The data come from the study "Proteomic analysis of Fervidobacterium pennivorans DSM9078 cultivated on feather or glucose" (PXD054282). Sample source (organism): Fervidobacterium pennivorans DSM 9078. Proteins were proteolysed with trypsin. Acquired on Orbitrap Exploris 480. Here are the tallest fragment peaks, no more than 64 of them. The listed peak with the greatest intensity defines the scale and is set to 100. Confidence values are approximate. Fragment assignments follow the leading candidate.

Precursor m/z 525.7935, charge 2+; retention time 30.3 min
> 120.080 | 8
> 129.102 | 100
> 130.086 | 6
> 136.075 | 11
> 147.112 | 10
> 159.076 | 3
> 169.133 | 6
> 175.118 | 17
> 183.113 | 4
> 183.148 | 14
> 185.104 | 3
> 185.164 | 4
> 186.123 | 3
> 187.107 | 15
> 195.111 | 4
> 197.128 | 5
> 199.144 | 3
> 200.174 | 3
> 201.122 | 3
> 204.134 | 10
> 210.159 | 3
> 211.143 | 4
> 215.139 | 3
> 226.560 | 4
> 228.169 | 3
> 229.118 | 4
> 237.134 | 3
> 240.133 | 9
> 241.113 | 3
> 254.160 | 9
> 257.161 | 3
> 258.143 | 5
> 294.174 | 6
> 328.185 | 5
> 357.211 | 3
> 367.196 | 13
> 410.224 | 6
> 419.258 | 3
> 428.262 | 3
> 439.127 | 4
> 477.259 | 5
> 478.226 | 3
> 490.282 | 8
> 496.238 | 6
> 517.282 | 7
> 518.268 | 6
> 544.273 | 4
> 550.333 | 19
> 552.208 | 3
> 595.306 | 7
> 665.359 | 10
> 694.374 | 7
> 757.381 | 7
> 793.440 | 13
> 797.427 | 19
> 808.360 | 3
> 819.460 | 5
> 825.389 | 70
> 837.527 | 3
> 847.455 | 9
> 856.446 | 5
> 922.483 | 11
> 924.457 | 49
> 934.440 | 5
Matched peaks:
147.11: y1 +K
204.13: y2 +G
367.20: y3 +Y
496.24: y4 +E
595.31: y5 +V
694.37: y6 +V
793.44: y7 +V
922.48: y8 +E
258.14: b2 +KE
357.21: b3 +V
847.46: b7
129.10: y1-H2O
130.09: y1-NH3
186.12: y2-H2O
187.11: y2-NH3
478.23: y4-H2O
240.13: b2-H2O
819.46: a7
517.28: p-NH3 2+
328.19: int. EVV
136.08: imm(Y)
Rank 1: KEVVVEYGK
P(correct): 0.99
Calculated monoisotopic mass: 1049.5757 Da
Intensity explained: 42%
Bonds covered: 8 of 8
Protein match: Transcriptional regulator with HTH domain and aminotransferase domain (Ferpe_0343, H9UAE1)
Location: 398-406
Taxon: Fervidobacterium pennivorans
Observed mass: 1049.572 Da
Residues the ladder does not order: none